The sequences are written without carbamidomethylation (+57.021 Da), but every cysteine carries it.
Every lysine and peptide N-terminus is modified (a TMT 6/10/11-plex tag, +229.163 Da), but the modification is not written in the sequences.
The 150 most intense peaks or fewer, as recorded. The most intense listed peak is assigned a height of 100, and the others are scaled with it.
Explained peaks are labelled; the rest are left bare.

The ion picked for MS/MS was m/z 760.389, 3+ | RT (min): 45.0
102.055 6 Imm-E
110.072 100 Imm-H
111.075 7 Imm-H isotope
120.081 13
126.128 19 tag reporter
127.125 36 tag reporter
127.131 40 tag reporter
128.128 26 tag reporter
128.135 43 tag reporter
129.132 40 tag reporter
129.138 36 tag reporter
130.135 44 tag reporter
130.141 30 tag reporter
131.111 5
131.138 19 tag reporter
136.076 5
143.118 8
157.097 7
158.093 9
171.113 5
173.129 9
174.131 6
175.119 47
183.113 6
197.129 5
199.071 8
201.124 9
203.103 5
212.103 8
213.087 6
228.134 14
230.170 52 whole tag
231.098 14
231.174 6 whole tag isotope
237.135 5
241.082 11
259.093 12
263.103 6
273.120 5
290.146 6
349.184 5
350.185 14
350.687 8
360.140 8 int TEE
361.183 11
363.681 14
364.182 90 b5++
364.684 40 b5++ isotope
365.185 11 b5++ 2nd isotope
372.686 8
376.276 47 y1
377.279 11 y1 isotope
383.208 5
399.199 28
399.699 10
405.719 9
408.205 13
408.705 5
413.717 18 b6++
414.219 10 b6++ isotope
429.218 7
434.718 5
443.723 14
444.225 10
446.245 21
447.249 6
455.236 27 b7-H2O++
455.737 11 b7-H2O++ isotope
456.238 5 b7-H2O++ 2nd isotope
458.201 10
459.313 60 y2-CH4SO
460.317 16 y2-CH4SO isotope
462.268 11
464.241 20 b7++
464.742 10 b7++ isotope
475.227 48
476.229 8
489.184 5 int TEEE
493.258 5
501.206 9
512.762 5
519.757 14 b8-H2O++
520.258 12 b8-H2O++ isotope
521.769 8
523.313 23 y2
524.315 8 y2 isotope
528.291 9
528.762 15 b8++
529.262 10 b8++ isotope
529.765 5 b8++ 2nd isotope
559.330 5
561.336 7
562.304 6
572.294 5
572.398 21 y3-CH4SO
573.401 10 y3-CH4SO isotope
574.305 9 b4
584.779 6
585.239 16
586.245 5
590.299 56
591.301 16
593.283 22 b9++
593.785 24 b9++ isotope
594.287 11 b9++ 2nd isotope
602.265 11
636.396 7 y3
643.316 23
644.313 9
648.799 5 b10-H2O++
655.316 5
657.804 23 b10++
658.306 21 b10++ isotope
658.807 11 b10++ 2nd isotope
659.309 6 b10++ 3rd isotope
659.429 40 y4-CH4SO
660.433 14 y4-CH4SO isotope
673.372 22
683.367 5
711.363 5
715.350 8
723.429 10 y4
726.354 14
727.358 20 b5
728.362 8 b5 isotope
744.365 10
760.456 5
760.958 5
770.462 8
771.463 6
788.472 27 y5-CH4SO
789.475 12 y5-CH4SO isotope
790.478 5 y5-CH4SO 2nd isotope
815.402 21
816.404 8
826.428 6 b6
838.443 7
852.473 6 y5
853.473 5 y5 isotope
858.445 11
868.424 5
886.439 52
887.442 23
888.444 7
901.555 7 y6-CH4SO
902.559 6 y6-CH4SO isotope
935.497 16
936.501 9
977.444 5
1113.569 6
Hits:
  ASGEH[+15.9949]VTEEEIESLM[+15.9949]K (0.30)
  something unlisted (0.70)

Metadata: Species of origin: Mus musculus. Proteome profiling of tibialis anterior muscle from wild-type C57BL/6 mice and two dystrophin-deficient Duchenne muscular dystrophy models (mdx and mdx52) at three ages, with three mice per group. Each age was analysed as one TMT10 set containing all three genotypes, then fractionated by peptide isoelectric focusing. The sample: strain: C57BL/6 background; material: tibialis anterior muscle; health: mixed: healthy and Duchenne muscular dystrophy models; time: 16 weeks of age; multiplexed genotypes: wild type, mdx, mdx52 (3 mice each); fraction: IEF fraction 39. Digestion protease: trypsin. Recorded with HCD fragmentation (instrument: Q Exactive).